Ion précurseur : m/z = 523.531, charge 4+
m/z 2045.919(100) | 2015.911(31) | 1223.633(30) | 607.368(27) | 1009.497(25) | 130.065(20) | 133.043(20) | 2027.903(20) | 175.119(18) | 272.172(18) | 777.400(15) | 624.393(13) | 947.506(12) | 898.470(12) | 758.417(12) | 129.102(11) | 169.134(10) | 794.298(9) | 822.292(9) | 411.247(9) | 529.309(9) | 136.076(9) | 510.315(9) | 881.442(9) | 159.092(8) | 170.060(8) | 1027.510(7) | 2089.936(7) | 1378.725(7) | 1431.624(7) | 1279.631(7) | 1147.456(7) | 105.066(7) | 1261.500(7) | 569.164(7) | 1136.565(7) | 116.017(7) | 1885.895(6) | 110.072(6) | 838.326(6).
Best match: SC[Carbamidomethyl]NLAEVPAHAVVTLPEKR [low, 60%]
Ions assigned:
mz,ion
110.072,H immonium
133.043,C(cam) immonium
175.119,y1
529.309,y4
624.393,y5-H2O

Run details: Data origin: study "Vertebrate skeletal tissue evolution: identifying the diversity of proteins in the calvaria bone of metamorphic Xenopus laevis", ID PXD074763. Taxonomy: Xenopus laevis. Sample details: material: calvaria bone (frontoparietal); time: stage NF60 (metamorphic tadpole). The protease used was trypsin. The peptides were measured on Q Exactive HF-X. Peaks come from MaxQuant's processed lists, in which most multiply charged fragments are given as 1+.